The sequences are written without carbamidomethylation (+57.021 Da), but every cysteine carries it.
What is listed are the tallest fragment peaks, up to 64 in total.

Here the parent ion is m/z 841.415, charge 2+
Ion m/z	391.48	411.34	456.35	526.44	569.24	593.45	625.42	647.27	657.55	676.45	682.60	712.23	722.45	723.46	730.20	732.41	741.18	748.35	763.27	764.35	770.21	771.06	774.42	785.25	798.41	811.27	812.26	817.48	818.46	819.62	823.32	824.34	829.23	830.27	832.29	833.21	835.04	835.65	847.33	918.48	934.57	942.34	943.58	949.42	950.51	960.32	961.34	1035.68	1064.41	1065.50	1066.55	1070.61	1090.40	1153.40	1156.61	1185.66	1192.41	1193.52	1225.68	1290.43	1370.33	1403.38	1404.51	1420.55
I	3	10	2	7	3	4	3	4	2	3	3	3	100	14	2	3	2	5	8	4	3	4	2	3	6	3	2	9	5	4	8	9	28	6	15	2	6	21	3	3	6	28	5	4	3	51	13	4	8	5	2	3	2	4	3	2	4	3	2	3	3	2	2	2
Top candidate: GAEEMETVIPVDVMR[Label:13C(6)]
Certainty: very high, 99%
Other contenders: nothing close
Mods: a heavy SILAC label on R15 | Molecular formula: C64[13C]6H118N18O25S2 | Calculated mass: 1680.8158 Da | Explained intensity: 60% | Bonds covered: 7 of 14 | From protein: Parkinson disease protein 7 homolog (Park7, Q99LX0) | Neutral mass: 1680.815 Da | Stretches of unproven order: G1-E6, V13-R15
Identified fragments:
- y(3), 411.34
- y(4), 526.44
- y(5), 625.42
- b(6), 647.27
- y(6), 722.45
- y(6) M+1, 723.46
- b(7), 748.35
- y(7)-H2O, 817.48
- parent-H2O++, 832.29
- y(7), 835.65
- b(8), 847.33
- y(8), 934.57
- b(9)-H2O, 942.34
- b(9), 960.32
- b(9) M+1, 961.34
- y(9), 1035.68
- b(11), 1156.61

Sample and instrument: The sample was taken from Mus musculus. Conditions of this sample: strain: TtT/GF; material: cultured cells; silac mix: vehicle (light) and SB431542 TGFβ receptor I inhibitor (heavy); fraction: fraction 1. For digestion, trypsin was used. These spectra were measured on LTQ Orbitrap. MS2 resolution: low (0.5 m/z tolerance).